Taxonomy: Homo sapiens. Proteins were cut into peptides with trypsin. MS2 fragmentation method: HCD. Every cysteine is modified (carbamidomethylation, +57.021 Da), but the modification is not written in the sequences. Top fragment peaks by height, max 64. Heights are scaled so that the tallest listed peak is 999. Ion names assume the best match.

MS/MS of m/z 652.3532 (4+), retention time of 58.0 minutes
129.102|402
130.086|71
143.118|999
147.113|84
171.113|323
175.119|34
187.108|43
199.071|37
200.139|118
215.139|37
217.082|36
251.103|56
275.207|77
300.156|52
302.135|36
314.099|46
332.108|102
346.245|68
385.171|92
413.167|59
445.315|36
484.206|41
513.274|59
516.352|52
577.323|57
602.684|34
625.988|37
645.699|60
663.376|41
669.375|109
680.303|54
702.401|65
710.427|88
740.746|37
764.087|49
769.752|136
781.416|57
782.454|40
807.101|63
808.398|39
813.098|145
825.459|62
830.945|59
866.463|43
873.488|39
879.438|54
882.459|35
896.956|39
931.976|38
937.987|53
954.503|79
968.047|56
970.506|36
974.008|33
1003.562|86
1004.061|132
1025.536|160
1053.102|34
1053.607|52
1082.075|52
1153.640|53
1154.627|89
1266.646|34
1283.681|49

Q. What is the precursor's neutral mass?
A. Neutral mass = 4 × (m/z − 1.00728) = 2605.384 Da.

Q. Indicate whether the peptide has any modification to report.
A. No, none.

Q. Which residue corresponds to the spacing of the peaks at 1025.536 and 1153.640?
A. The spacing of 128.104 matches lysine (K), whose residue mass is 128.095.

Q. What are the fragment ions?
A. 147.11 [y1]; 275.21 [y2]; 346.25 [y3]; 445.32 [y4]; 516.35 [y5]; 710.43 [y7]; 825.46 [y8]; 954.50 [y9]; 1025.54 [y10]; 513.27 [y10^2]; 1153.64 [y11]; 577.32 [y11^2]; 669.38 [y13^2]; 602.68 [y17^3]; 968.05 [y18^2]; 645.70 [y18^3]; 1003.56 [y19^2]; 1053.10 [y20^2]; 702.40 [y20^3]; 740.75 [y21^3]; 769.75 [y22^3]; 171.11 [b2]; 300.16 [b3]; 129.10 [y1-18]; 130.09 [y1-17]; 484.21 [b5-18]; 882.46 [b17-18^2]; 143.12 [a2]; 199.07 [int ES-18]; 200.14 [int AK]; 217.08 [int ES]; 302.14 [int SDV]; 314.10 [int ESD-18]; 332.11 [int ESD]; 1004.06 [y19^2 13C]; 1053.61 [y20^2 13C]

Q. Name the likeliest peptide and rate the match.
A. GLESDVAELRAQLAKAEDGHAVAKK - very high, 99%

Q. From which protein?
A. Lamin-B2 (LMNB2, Q03252), residues 172 to 196.